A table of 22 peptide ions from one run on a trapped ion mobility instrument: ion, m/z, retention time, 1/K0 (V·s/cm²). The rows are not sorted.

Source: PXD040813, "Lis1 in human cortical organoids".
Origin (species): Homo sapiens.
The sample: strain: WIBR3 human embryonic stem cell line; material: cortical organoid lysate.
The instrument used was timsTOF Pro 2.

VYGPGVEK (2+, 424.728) RT 11.5 min; 1/K0 = 0.739
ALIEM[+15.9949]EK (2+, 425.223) RT 12.4 min; 1/K0 = 0.739
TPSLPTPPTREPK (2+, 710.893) RT 28.4 min; 1/K0 = 0.941
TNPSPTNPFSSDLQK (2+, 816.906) RT 41.5 min; 1/K0 = 1.007
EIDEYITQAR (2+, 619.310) RT 36.4 min; 1/K0 = 0.879
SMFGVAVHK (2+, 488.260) RT 25.0 min; 1/K0 = 0.819
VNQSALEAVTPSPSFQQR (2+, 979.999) RT 48.2 min; 1/K0 = 1.104
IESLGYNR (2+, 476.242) RT 19.6 min; 1/K0 = 0.789
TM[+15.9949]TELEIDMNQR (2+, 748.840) RT 38.9 min; 1/K0 = 0.950
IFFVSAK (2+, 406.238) RT 40.9 min; 1/K0 = 0.745
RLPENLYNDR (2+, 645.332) RT 23.9 min; 1/K0 = 0.911
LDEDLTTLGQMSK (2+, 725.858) RT 50.0 min; 1/K0 = 0.962
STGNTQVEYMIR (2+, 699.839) RT 34.6 min; 1/K0 = 0.961
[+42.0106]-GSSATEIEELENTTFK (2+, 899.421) RT 70.8 min; 1/K0 = 1.113
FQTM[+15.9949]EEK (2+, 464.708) RT 4.2 min; 1/K0 = 0.792
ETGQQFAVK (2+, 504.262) RT 14.6 min; 1/K0 = 0.835
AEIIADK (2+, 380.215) RT 10.8 min; 1/K0 = 0.698
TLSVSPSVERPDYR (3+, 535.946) RT 32.7 min; 1/K0 = 0.817
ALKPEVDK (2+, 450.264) RT 7.3 min; 1/K0 = 0.811
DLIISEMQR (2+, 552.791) RT 48.3 min; 1/K0 = 0.857
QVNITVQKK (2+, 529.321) RT 8.6 min; 1/K0 = 0.833
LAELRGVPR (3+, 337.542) RT 21.6 min; 1/K0 = 0.706